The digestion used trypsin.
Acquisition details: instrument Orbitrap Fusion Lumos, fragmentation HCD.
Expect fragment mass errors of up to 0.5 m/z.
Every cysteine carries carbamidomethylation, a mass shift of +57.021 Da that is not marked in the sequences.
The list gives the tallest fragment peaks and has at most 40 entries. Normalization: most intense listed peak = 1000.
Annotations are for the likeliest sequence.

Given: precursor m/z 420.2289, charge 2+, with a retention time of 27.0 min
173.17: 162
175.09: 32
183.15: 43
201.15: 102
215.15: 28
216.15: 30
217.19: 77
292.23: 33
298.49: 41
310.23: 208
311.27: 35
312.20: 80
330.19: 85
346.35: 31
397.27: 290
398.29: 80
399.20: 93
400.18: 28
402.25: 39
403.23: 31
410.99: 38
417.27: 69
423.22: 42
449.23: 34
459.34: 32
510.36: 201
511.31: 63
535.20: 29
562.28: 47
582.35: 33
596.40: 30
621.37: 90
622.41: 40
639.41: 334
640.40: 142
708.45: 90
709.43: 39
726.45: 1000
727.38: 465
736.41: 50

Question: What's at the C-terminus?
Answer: K, lysine.

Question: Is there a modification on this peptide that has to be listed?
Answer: No, none.

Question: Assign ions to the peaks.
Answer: 173.17 a2, 183.15 b2-H2O, 201.15 b2, 292.23 y2-H2O, 310.23 y2, 312.20 b3-H2O, 330.19 b3, 397.27 y3, 398.29 y3 isotope, 510.36 y4, 511.31 y4 isotope, 621.37 y5-H2O, 639.41 y5, 640.40 y5 isotope, 708.45 y6-H2O, 726.45 y6, 727.38 y6 isotope

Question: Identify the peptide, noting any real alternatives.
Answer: LSELSYK
ID confidence: 0.99
Other possibilities: none close

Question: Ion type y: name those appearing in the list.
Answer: y2, y3, y4, y5 and y6.

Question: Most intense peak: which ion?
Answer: Ion y6 is the peak at m/z 726.45: the last 6 residues (SELSYK), charge 1+.